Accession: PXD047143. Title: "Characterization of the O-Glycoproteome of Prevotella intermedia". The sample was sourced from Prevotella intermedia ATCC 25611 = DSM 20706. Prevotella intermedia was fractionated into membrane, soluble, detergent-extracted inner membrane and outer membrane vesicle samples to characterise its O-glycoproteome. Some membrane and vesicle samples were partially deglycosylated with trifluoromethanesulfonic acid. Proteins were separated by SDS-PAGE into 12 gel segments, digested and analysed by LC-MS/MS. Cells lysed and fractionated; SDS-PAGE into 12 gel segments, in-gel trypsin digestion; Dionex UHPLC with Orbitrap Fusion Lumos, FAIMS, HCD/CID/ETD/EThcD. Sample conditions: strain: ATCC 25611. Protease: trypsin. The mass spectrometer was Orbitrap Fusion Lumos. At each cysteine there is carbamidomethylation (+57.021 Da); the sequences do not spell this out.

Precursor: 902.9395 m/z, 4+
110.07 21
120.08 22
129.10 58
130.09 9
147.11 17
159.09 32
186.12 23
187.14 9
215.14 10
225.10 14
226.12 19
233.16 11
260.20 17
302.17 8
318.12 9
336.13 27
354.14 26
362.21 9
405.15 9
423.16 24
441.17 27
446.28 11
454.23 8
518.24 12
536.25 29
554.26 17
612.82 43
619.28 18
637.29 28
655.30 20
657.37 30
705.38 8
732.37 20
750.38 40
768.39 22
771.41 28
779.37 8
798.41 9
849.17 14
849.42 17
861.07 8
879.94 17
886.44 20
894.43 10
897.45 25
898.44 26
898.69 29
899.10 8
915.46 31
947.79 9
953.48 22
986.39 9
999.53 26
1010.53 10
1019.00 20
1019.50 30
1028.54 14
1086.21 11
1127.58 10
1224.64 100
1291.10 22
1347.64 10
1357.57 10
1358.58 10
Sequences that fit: {"ESHSITIFIGEDDKMFYGEGKPQLDNPNWLK": 0.99}
Calculated monoisotopic mass: 3607.7293 Da
Precursor error: -0.1 ppm
Backbone bonds with an ion: 21 of 30
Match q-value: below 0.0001
Neutral mass: 3607.729 Da
Peak labels: H immonium at 110.07; F immonium at 120.08; y1-H2O+ at 129.10; y1-NH3+ at 130.09; y1+ at 147.11; W immonium at 159.09; int. GK at 186.12; int. IT-CO at 187.14; int. IT at 215.14; int. SH at 225.10; int. PQ at 226.12; y2+ at 260.20; int. SIT at 302.17; b3-H2O+ at 336.13; b3+ at 354.14; int. TIF at 362.21; b4-H2O+ at 423.16; b4+ at 441.17; y3+ at 446.28; int. PQLD at 454.23; b5-H2O+ at 536.25; b5+ at 554.26; y10++ at 612.82; b6-H2O+ at 637.29; b6+ at 655.30; y5+ at 657.37; y12++ at 705.38; b7-H2O+ at 750.38; b7+ at 768.39; y6+ at 771.41; y14++ at 798.41; y22+++ at 861.07; y15++ at 879.94; y7+ at 886.44; b8-H2O+ at 897.45; p-H2O++++ at 898.44; p-NH3++++ at 898.69; b8+ at 915.46; y24+++ at 947.79; y16++ at 953.48; y8+ at 999.53; b9-H2O+ at 1010.53; y17++ at 1019.00; y17++ iso1 at 1019.50; b9+ at 1028.54; y9+ at 1127.58; y10+ at 1224.64; y22++ at 1291.10; y23++ at 1347.64